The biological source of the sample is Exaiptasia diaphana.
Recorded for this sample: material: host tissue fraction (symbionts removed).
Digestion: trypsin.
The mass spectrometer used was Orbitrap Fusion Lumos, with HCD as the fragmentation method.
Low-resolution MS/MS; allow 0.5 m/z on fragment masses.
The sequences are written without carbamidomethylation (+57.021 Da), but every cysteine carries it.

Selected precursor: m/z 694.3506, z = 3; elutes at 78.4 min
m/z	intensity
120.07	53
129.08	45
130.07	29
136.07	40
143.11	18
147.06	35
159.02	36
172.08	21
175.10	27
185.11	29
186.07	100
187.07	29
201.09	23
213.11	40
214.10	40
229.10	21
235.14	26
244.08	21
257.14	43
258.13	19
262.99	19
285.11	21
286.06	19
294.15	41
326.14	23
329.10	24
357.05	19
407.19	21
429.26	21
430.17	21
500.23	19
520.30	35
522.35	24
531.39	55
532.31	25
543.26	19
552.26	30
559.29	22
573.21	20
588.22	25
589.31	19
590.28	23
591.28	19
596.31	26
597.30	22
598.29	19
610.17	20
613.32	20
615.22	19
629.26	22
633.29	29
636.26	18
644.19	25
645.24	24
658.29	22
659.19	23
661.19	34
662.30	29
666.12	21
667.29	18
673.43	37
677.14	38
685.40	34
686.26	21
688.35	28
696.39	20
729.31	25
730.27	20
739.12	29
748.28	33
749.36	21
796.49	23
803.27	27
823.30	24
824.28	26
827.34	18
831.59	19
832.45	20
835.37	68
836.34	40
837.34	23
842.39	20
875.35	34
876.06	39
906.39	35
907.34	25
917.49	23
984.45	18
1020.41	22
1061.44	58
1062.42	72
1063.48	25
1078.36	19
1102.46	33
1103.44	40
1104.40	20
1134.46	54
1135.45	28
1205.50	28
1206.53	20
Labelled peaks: a2 at 186.07, y7 at 835.37, b11 at 1061.44, b11(2+) at 531.39, y11 at 1134.46, immonium F at 120.07, y1-H2O at 129.08, y2 at 294.15, b2 at 214.10, y7+i at 836.34, y4 at 520.30, y8 at 906.39, y1 at 147.06, b6 at 661.19, b7 or y6 at 748.28, y5 at 633.29, y12 at 1205.50, y11+i at 1135.45, p-H2O(3+) at 688.35, y16(2+) at 803.27, y8+i at 907.34, b6-NH3 at 644.19, b12(2+) at 588.22, b3 at 329.10, b11-H2O(2+) at 522.35, b5 at 590.28, y9 at 1020.41, y3 at 407.19, y12+i at 1206.53
Candidate: NVDFNASQAGGNASDILIFK
Probability correct: 99%
Modified residues: none
Calculated monoisotopic mass: 2080.0225 Da
Mass error: +3.6 ppm
Backbone bonds with an ion: 15 of 19
Protein's organism: Exaiptasia diaphana
Measured neutral mass: 2080.030 Da
Order taken from the database: N1-V2, S7-Q8, S14-D15